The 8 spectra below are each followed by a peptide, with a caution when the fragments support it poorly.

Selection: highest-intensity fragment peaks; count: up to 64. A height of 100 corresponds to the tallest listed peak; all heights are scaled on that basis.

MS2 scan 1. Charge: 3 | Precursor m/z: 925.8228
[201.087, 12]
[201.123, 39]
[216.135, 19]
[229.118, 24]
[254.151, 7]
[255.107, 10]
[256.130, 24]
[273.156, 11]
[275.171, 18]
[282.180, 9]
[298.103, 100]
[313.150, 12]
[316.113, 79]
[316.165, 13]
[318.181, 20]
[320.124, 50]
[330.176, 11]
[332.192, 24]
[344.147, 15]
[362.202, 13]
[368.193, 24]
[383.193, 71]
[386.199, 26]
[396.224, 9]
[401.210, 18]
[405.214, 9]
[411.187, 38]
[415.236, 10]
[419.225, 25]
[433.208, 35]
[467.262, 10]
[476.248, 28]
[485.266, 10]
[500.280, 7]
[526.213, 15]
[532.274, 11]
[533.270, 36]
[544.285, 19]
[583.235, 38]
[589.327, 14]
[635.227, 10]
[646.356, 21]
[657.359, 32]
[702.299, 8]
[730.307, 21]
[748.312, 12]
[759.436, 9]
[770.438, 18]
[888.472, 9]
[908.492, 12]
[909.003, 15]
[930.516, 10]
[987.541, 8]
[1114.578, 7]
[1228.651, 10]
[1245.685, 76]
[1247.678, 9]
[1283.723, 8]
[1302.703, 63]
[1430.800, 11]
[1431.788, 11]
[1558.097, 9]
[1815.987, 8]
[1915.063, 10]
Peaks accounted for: none
Proposed sequence: unidentified

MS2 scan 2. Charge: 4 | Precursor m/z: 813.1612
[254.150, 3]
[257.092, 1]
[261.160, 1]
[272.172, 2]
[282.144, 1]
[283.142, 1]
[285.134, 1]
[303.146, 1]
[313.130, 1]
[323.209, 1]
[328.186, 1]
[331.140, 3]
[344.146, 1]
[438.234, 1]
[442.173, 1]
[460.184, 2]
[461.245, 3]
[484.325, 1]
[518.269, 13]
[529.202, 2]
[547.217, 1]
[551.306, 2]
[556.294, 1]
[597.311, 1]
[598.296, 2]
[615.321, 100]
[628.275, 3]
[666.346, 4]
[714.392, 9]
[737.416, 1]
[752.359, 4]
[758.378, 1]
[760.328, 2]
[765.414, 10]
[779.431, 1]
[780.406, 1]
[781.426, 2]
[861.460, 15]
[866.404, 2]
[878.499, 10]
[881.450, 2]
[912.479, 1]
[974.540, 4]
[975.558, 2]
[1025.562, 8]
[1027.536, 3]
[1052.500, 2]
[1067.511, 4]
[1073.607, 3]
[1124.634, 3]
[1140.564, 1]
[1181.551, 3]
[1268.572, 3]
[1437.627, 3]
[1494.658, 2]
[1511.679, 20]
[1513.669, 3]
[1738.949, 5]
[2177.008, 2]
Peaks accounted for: y5 (461.245), y6 (518.269), y7 (615.321), y8 (714.392), y9 (861.460), y10 (974.540), y11 (1073.607), y17 (1738.949), y20++ (1027.536), b2 (331.140), b3 (460.184), b4 (547.217), b6 (760.328), b13 (1511.679), b19 (2177.008), y7-H2O (597.311), y7-NH3 (598.296), b2-H2O (313.130), b3-H2O (442.173), b4-H2O (529.202), b5-H2O (628.275), b13-NH3 (1494.658), a2 (303.146), internal VPG (254.150), internal LF (261.160), internal PGGA (283.142), internal PPK (323.209), internal LDV (328.186), internal DLD (344.146), internal DPPK (438.234), internal PPKDLD (666.346)
Proposed sequence: [+57.0215]-WSESVNPTHTLSDPPKDLDVLFVPGGAGTR - possible

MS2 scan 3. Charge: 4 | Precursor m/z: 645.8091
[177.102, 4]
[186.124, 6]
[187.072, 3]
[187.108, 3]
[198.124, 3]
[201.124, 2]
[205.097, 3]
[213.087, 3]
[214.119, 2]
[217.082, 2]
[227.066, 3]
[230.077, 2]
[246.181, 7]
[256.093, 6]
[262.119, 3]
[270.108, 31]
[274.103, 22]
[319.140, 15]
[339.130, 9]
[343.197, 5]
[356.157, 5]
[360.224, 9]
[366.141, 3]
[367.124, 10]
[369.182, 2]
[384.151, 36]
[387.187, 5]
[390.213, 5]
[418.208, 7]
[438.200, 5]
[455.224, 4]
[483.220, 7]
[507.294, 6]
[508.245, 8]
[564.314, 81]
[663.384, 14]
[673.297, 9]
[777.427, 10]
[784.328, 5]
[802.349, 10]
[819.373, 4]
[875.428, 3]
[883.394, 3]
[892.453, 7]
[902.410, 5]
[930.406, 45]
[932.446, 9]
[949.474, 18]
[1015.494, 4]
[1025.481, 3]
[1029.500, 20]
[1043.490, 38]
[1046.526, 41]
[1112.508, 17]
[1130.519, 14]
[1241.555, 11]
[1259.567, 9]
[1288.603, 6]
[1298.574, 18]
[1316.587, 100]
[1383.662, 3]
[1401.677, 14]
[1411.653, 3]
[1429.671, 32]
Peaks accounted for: y2 (246.181), y3 (360.224), y4 (507.294), y5 (564.314), y6 (663.384), y7 (777.427), y8 (892.453), y9 (949.474), y10 (1046.526), b16++ (902.410), y3-NH3 (343.197), y8-NH3 (875.428), y9-NH3 (932.446), y10-NH3 (1029.500), internal SEG-H2O (256.093), internal PGD (270.108), internal SEG (274.103), internal GFN (319.140), internal PGDN (384.151), internal LSEG (387.187), internal NVGF (418.208), internal PGDNV (483.220)
Proposed sequence: [+57.0215]-SVEMHHEQLSEGLPGDNVGFNVK - unlikely or SVEMHH[+57.0215]EQLSEGLPGDNVGFNVK - unlikely or SVEMH[+57.0215]HEQLSEGLPGDNVGFNVK - unlikely

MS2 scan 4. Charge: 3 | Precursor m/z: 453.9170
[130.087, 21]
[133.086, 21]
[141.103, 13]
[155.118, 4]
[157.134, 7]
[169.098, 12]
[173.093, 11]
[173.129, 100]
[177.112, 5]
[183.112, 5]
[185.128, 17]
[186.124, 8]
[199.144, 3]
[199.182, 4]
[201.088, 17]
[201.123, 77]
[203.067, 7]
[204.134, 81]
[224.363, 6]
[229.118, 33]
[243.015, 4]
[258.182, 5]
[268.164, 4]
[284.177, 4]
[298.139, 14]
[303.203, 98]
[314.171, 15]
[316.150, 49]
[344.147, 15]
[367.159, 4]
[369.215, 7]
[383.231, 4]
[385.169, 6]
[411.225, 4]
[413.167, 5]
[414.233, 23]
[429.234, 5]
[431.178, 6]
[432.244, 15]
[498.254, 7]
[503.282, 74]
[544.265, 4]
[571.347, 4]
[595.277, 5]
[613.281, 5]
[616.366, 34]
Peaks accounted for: none
Proposed sequence: none found

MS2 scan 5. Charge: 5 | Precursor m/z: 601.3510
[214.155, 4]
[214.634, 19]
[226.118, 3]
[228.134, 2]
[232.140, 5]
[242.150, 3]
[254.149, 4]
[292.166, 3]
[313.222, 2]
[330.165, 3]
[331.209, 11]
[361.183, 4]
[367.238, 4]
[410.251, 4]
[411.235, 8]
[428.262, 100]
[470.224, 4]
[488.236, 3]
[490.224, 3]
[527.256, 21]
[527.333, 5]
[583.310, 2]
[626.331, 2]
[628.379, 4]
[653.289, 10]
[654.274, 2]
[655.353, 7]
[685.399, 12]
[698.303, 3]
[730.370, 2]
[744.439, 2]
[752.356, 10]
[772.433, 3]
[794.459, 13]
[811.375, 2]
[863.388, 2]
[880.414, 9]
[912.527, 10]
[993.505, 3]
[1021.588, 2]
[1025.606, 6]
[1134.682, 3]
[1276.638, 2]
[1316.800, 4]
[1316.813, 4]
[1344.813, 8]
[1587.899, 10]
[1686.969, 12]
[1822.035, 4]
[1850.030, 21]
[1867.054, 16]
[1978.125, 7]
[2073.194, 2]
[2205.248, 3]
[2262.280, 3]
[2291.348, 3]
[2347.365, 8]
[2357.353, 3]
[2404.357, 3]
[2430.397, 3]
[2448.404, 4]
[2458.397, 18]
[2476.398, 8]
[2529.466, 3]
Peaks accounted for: y2 (232.140), y3 (331.209), y4 (428.262), y4++ (214.634), y5 (527.333), y6 (628.379), y7 (685.399), y10 (912.527), y11 (1025.606), b4 (527.256), b5 (655.353), b8 (1021.588), b9 (1134.682), b11 (1344.813), b13 (1587.899), b13++ (794.459), b14 (1686.969), b15 (1850.030), b16 (1978.125), b19 (2205.248), b22 (2476.398), y4-H2O (410.251), y4-NH3 (411.235), b17-H2O (2073.194), b21-H2O (2357.353), b22-H2O (2458.397), a11 (1316.813), a15 (1822.035), a22 (2448.404), internal LQ-CO (214.155), internal IGG (228.134), internal LQ (242.150), internal PVG (254.149), internal YK (292.166)
Proposed sequence: [+57.0215]-RPTDKPLRLPLQDVYKIGGIGTVPVGR - likely

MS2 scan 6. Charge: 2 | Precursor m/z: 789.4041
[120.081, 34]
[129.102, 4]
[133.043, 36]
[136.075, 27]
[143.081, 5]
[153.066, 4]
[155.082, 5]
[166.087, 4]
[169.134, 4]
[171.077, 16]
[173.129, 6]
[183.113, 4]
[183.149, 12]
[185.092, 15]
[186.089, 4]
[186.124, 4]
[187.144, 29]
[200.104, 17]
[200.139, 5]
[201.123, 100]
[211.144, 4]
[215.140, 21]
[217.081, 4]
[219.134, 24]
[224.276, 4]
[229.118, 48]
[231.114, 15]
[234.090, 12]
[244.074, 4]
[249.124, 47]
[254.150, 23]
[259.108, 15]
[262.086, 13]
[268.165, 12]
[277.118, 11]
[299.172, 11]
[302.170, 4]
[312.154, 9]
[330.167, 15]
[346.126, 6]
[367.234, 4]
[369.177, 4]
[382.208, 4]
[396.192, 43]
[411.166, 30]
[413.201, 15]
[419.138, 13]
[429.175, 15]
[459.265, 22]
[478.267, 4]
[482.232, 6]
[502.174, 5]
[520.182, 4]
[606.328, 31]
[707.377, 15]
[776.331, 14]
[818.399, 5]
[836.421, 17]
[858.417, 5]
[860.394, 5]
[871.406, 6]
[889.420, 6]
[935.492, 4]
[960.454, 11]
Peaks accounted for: y2 (219.134), b2 (229.118), b3 (330.167), b7 (776.331), b8 (889.420), b9 (960.454), b3-H2O (312.154), b4-H2O (413.201), b8-H2O (871.406), a2 (201.123), a3 (302.170), internal AQV (299.172), internal SEE (346.126)
Proposed sequence: DITTSEEIAQVATIS - likely

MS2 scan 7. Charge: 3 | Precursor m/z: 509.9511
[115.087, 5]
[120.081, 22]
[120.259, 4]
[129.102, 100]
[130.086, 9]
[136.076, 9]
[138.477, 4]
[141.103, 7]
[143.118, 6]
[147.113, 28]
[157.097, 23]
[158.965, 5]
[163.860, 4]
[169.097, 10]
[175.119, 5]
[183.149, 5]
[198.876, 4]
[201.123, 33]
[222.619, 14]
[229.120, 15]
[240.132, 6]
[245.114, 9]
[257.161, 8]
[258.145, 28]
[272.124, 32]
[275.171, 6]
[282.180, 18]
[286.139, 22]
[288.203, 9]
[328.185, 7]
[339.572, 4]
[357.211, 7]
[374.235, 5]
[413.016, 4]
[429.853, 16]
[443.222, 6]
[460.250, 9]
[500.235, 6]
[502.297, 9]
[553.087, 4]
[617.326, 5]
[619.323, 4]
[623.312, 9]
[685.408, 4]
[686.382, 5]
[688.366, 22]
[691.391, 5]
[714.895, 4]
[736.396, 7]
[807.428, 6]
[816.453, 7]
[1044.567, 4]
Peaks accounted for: y1 (147.113), y2 (275.171), y3 (374.235), y5 (502.297), y6 (617.326), y7 (688.366), y8 (816.453), y10 (1044.567), y13++ (686.382), y14++ (714.895), b2 (157.097), b3 (272.124), y1-NH3 (130.086), y2-H2O (257.161), y2-NH3 (258.145), y3-NH3 (357.211), a2 (129.102), internal DI-CO (201.123), internal DI (229.120), internal GDI (286.139), internal DIV (328.185)
Proposed sequence: VGDIVDIKAN[+0.9840]GAVQK - confident

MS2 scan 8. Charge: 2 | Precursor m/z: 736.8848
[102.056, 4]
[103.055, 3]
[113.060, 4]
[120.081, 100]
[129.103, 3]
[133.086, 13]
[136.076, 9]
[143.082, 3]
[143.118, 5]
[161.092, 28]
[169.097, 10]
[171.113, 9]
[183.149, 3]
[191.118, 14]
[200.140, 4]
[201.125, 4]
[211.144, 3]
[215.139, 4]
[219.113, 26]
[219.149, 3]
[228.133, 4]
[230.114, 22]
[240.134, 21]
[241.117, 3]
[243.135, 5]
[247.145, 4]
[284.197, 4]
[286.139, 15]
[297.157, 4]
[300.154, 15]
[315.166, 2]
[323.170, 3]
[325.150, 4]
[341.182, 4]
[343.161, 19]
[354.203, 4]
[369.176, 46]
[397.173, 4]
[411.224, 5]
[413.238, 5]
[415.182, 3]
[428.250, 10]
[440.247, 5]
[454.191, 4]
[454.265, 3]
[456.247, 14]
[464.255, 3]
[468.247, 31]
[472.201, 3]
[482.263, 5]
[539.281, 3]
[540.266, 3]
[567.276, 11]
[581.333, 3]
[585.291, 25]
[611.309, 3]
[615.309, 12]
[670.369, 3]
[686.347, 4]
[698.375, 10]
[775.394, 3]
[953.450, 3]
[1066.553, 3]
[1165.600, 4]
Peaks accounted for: y2 (161.092), y8 (775.394), b3 (286.139), b4 (343.161), b5 (456.247), b6 (585.291), b7 (698.375), b11 (1066.553), b12 (1165.600), y2-H2O (143.082), b4-H2O (325.150), b6-H2O (567.276), a4 (315.166), a5 (428.250), internal PAA (240.134), internal LGI (284.197), internal GIE (300.154), internal PAAE (369.176), internal EIPA (411.224), internal LGIE (413.238), internal PAAEV (468.247), immonium E (102.056), immonium F (120.081)
Proposed sequence: GDLGIEIPAAEVFAA - confident

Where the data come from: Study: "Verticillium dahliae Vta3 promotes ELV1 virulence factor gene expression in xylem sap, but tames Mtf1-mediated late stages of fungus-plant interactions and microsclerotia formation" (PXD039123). Taxonomy: Verticillium dahliae JR2. Protein cleavage by trypsin. MS used: Q Exactive HF. The software merged each recognised isotope cluster into one peak at charge 1.